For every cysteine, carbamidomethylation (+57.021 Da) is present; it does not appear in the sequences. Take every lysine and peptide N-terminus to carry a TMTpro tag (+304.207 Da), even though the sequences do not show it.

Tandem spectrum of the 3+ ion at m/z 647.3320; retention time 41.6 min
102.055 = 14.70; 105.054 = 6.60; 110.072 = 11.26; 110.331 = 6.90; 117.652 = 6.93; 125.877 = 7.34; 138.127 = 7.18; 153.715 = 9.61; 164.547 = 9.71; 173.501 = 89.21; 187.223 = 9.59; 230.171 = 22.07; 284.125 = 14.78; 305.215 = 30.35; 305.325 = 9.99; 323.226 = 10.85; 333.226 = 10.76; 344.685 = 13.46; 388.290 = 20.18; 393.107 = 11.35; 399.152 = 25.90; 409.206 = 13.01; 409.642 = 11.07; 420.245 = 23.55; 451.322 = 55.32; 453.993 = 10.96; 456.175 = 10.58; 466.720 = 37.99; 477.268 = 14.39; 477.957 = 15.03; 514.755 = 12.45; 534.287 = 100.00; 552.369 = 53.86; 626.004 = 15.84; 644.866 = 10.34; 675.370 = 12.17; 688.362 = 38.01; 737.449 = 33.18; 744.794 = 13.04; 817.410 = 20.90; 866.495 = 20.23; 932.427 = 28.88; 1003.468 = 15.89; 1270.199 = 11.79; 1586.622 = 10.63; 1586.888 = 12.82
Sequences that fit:
* N[+0.9840]GGPGEDAAEGQTK (0.99)
Modifications: deamidation on N1
Chemical formula: C68[13C]14H132N18[15N]4O31
Explained intensity: 52%
Protein match: Cell growth-regulating nucleolar protein (Lyar, Q08288)
Protein positions: 260-273
Species: Mus musculus
Peaks accounted for:
| m/z | ion |
|---|---|
| 102.055 | Imm-E |
| 284.125 | PGE internal |
| 305.215 | tag ion |
| 399.152 | PGED internal |
| 420.245 | b1 |
| 451.322 | y1 |
| 477.268 | b2 |
| 534.287 | b3 |
| 552.369 | y2 |
| 688.362 | b5 |
| 737.449 | y4 |
| 817.410 | b6 |
| 866.495 | y5 |
| 932.427 | b7 |
| 1003.468 | b8 |

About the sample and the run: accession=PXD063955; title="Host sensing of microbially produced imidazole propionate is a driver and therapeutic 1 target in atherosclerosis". Sampled organism(s): Mus musculus. The proteins were cleaved with trypsin. Mass spectrometer: Orbitrap Fusion. Fragmentation method: HCD.